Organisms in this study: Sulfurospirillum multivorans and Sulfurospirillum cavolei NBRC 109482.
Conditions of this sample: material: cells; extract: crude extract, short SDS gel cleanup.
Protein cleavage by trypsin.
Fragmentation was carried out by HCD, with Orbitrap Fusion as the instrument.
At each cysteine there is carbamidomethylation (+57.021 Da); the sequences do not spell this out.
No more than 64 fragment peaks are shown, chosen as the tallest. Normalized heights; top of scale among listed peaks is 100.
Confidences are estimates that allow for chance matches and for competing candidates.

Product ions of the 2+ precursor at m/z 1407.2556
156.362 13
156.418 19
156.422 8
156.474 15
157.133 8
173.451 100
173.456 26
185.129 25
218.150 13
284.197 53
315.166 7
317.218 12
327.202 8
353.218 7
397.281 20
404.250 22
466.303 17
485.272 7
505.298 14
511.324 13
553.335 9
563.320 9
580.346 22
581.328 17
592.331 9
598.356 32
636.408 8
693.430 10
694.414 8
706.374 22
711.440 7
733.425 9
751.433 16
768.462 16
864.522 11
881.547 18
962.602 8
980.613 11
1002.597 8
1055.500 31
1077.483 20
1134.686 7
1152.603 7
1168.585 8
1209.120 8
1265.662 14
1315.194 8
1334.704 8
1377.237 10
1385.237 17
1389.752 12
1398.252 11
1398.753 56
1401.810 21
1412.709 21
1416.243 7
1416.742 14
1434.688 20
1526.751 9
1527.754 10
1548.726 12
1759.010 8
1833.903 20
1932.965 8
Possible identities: no reliable match
Neutral mass: 2812.497 Da